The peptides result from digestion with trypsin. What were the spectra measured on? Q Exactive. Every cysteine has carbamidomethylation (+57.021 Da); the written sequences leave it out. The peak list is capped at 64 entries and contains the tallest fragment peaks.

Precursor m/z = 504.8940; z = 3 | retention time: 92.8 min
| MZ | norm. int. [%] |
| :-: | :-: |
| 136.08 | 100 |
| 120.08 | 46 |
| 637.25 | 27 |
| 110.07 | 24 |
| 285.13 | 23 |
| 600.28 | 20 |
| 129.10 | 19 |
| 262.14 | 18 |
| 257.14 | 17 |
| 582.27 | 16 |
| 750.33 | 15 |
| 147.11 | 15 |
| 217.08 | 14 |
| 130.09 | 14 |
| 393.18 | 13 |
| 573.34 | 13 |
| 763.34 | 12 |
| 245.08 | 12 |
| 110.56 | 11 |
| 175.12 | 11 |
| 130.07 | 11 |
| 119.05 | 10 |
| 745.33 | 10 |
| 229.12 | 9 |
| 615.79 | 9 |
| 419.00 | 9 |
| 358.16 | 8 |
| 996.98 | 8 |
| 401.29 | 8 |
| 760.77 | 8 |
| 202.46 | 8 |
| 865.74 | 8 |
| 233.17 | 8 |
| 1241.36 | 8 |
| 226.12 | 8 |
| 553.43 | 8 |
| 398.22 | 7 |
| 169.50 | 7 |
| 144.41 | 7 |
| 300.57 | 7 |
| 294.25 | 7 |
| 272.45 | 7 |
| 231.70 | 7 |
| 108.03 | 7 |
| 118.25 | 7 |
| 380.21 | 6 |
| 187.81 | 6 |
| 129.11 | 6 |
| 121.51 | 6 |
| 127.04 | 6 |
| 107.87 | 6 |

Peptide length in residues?
12 residues in total.

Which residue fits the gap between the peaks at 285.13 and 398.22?
gap=113.09; residue=leucine or isoleucine (L/I); residue mass=113.08

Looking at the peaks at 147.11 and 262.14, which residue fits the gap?
The distance between the peaks is 115.03, which fits the residue mass of aspartate (D), 115.03.

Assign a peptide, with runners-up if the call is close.
1. HFIDSYLDEMDK [firm]

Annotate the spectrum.
immonium H	110.07
immonium F	120.08
y1-H2O+	129.10
y1-NH3+	130.09
immonium Y	136.08
y1+	147.11
internal DE-CO	217.08
internal ID	229.12
internal DE	245.08
a2+	257.14
y2+	262.14
b2+	285.13
internal LDE	358.16
b3-H2O+	380.21
y3+	393.18
b3+	398.22
b5-H2O+	582.27
b5+	600.28
y5+	637.25
b6-H2O+	745.33
y6+	750.33
b6+	763.34

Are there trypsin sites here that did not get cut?
No, none.

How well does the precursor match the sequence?
Calculation gives m/z 504.8940, hence an error of 0.0 ppm.